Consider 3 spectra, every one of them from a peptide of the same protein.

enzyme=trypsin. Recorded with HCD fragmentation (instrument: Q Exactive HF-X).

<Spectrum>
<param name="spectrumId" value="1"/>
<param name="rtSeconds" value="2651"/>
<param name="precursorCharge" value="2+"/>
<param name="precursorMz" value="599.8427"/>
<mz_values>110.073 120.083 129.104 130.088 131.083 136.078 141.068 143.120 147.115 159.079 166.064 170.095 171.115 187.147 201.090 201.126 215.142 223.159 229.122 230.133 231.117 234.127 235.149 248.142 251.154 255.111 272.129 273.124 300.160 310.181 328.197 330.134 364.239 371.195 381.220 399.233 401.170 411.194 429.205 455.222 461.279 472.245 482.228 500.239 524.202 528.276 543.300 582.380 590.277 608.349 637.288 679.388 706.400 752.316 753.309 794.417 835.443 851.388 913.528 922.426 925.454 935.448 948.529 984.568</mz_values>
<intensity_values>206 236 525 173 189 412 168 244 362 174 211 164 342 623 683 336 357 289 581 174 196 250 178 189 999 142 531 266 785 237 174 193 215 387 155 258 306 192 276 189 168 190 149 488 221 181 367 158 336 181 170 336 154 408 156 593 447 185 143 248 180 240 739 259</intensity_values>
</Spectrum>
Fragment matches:
mz,ion
706.400,y(6)
835.443,y(7)
948.529,y(8)
543.300,y(9)++
251.154,b(2)
364.239,b(3)
223.159,a(2)
110.073,imm H
120.083,imm F
What it could be:
1. LHIETFSPVR	99%
Probably mixed in: QFAVDIC[Carbamidomethyl]GC[Carbamidomethyl]K, charge 2, m/z 599.28; its peaks: y(1) 147.115, y(4) 524.202, y(5) 637.288, y(6) 752.316, y(7) 851.388, y(8) 922.426

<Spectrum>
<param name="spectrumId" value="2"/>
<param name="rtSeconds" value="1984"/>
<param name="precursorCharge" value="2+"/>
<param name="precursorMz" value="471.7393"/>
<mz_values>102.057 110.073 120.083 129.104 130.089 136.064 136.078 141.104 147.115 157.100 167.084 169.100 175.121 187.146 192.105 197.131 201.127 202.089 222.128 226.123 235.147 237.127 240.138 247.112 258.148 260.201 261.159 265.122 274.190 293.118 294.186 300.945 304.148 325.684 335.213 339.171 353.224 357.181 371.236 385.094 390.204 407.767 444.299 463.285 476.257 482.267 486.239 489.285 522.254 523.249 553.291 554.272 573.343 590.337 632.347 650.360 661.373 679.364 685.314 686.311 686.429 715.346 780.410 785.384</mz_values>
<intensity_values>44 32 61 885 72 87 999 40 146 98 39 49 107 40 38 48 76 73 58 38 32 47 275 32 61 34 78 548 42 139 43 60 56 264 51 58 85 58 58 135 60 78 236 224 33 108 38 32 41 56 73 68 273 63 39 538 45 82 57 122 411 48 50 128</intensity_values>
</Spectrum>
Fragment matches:
mz,ion
147.115,y(1)
294.186,y(2)
482.267,y(4)
650.360,y(6)
325.684,y(6)++
390.204,y(7)++
293.118,b(2)
129.104,y(1)-H2O
130.089,y(1)-NH3
632.347,y(6)-H2O
265.122,a(2)
357.181,int PAST
102.057,imm E
120.083,imm F
136.078,imm Y
What it could be:
1. YEPASTFK	99%

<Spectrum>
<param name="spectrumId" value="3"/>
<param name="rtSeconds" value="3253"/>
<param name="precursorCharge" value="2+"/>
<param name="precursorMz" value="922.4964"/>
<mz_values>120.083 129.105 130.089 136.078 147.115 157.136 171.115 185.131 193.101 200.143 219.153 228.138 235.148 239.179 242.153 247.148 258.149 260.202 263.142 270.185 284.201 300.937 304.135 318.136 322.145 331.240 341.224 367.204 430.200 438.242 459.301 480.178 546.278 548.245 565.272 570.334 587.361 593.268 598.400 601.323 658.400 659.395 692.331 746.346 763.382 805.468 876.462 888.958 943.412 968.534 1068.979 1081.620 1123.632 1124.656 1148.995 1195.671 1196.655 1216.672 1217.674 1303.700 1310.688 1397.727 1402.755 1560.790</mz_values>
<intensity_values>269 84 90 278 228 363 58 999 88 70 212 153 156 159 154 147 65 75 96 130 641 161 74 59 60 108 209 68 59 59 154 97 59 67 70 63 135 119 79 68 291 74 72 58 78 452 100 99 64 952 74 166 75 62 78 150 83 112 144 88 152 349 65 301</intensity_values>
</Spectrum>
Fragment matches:
mz,ion
147.115,y(1)
260.202,y(2)
331.240,y(3)
459.301,y(4)
587.361,y(5)
658.400,y(6)
805.468,y(7)
968.534,y(8)
1081.620,y(9)
1195.671,y(10)
1310.688,y(11)
1397.727,y(12)
1560.790,y(13)
185.131,b(2)
284.201,b(3)
763.382,b(7)
876.462,b(8)
129.105,y(1)-H2O
130.089,y(1)-NH3
570.334,y(5)-NH3
746.346,b(7)-NH3
157.136,a(2)
200.143,int NI-CO
228.138,int NI
235.148,int VY-CO
263.142,int VY
430.200,int SDNI
480.178,int YSDN
120.083,imm F
136.078,imm Y
What it could be:
1. ALVYSDNIYFAQQAIK	99%

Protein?
Penicillin-binding transpeptidase domain-containing protein (BTBSAS_150067, A0A1D2KUQ2, Brochothrix thermosphacta).

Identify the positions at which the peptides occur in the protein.
LHIETFSPVR (161-170), YEPASTFK (345-352), ALVYSDNIYFAQQAIK (403-418).

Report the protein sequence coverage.
Coverage = 34/604 residues = 6%.